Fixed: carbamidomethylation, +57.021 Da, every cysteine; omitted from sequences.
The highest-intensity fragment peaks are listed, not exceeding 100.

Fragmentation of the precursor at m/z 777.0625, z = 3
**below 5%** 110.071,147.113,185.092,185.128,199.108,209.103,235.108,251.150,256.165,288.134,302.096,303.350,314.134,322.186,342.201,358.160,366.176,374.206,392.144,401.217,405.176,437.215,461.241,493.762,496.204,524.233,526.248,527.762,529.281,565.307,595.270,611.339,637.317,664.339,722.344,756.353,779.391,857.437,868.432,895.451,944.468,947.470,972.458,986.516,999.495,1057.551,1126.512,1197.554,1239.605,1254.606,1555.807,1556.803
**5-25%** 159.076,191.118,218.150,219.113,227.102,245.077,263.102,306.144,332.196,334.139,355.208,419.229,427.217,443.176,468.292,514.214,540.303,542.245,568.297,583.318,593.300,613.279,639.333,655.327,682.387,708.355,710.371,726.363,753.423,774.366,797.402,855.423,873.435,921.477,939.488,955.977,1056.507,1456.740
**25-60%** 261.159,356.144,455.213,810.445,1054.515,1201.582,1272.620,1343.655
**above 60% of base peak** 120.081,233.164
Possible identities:
1. LFASPEEVLAAFDEGAVDLHAK | very strong
Modifications: none; Formula: C106H161N25O34; Calculated monoisotopic mass: 2328.1638 Da; Explained intensity: 86%; Cleavages seen: 18 of 21; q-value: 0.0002; From protein: DNA-directed RNA polymerase subunit beta' (rpoC, B9L7J7); Location: 530-551
Matched peaks: imm H = 110.071; imm F = 120.081; y1 = 147.113; internal-AS = 159.076; internal-SP = 185.092; internal-LA = 185.128; internal-FA-CO = 191.118; internal-PE-CO = 199.108; internal-HA = 209.103; y2 = 218.150; internal-FA = 219.113; internal-PE = 227.102; a2 = 233.164; internal-FD-CO = 235.108; internal-DE = 245.077; internal-LH = 251.150; internal-LAA = 256.165; b2 = 261.159; internal-FD = 263.102; internal-FAS-H2O = 288.134; internal-DEG = 302.096; internal-FAS = 306.144; internal-SPE = 314.134; internal-LHA = 322.186; b3 = 332.196; internal-AFD = 334.139; internal-EVL = 342.201; y3 = 355.208; internal-PEE = 356.144; internal-EEV = 358.160; internal-DLH = 366.176; internal-FDE = 392.144; b4-H2O = 401.217; internal-AAFD = 405.176; b4 = 419.229; internal-DLHA = 437.215; internal-SPEE = 443.176; internal-PEEV = 455.213; y9-H2O 2+ = 461.241; y4 = 468.292; y10 2+ = 527.762; y5-H2O = 565.307; internal-PEEVL = 568.297; y5 = 583.318; internal-PEEVLA = 639.333; y6 = 682.387; y7 = 753.423; b7-H2O = 756.353; b7 = 774.366; y8 = 810.445; b8-H2O = 855.423; b8 = 873.435; y9-H2O = 921.477; y9 = 939.488; y18-NH3 2+ = 947.470; y18 2+ = 955.977; b9 = 986.516; y19 2+ = 999.495; y10 = 1054.515; b20 2+ = 1056.507; b10 = 1057.551; y11 = 1201.582; y12-H2O = 1254.606; y12 = 1272.620; y13 = 1343.655; y14 = 1456.740; y15 = 1555.807; y15 iso1 = 1556.803

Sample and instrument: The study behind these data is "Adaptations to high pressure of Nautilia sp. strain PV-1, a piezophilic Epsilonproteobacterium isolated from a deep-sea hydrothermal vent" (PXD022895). Sample source (organism): Nautilia sp. PV-1. Sample conditions: strain: PV-1; material: cells; genome: NZ_CP026530. Proteins were subjected to digestion with trypsin. Mass spectrometer used: Q Exactive HF.